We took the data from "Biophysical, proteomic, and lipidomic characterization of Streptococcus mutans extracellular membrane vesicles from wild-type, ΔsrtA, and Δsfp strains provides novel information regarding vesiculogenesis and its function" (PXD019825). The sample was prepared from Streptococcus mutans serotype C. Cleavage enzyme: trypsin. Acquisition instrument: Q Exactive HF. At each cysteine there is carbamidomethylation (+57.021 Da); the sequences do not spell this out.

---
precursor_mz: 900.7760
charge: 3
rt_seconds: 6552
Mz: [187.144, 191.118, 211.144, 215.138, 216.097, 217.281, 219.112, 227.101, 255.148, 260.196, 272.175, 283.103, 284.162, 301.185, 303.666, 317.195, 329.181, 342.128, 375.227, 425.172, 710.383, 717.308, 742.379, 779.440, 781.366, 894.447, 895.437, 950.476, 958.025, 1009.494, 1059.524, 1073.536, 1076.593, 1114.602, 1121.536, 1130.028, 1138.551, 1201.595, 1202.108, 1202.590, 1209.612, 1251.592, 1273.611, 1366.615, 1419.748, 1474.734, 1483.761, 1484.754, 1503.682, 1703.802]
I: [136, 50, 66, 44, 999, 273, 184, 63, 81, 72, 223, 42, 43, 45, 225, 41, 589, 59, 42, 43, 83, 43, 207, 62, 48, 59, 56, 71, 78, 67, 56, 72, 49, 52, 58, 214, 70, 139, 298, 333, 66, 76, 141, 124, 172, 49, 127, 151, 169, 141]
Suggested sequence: TNLLPEDTISLHDIEDLNYEDIK
Confidence in the match: secure, 99%
Modifications: none | Formula: C118H186N28O44 | Precursor mass error: -4.3 ppm | Backbone bonds with an ion: 12 of 22 | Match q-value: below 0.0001 | Protein: Protein translocase subunit SecA (secA, Q8DSF0) | Location: 663-685
Assigned peaks: 187.144: int TI-CO, 211.144: int LP, 215.138: int TI, 216.097: b2, 227.101: int PE, 260.196: y2, 301.185: a3, 329.181: b3, 342.128: int PED, 375.227: y3, 781.366: y6, 894.447: y7, 895.437: b16-NH3 2+, 950.476: y16-H2O 2+, 1009.494: y8, 1121.536: y19-NH3 2+, 1130.028: y19 2+, 1251.592: y10, 1366.615: y11, 1503.682: y12, 1703.802: y14